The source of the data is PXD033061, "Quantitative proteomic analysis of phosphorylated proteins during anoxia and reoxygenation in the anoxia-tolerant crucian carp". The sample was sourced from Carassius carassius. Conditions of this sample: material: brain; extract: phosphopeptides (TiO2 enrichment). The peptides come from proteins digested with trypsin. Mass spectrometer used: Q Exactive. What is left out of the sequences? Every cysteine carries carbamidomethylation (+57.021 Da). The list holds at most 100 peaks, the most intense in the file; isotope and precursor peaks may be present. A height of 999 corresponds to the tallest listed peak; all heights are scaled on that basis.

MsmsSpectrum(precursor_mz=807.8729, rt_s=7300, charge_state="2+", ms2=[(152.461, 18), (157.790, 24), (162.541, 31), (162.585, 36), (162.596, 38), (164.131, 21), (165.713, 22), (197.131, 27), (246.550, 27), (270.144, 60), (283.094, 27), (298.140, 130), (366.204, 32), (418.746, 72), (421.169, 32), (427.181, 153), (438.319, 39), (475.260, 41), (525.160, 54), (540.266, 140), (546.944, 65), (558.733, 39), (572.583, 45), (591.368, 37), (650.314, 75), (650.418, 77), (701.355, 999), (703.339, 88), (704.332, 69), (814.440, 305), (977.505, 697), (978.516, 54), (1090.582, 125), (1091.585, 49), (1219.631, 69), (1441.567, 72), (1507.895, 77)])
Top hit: DS[Phospho]IEIYIPEAQTR, probability 99%
Modifications: phosphorylation on S2; Molecular formula: C67H108N17O27P; Mass error: -1.6 ppm; Intensity explained: 71%; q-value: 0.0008
Peak identities: 298.14 b3-H3PO4; 427.18 b4-H3PO4; 475.26 y4; 525.16 b4; 540.27 b5-H3PO4; 701.36 y6; 814.44 y7; 977.51 y8; 978.52 y8 isotope; 1090.58 y9; 1091.59 y9 isotope; 1219.63 y10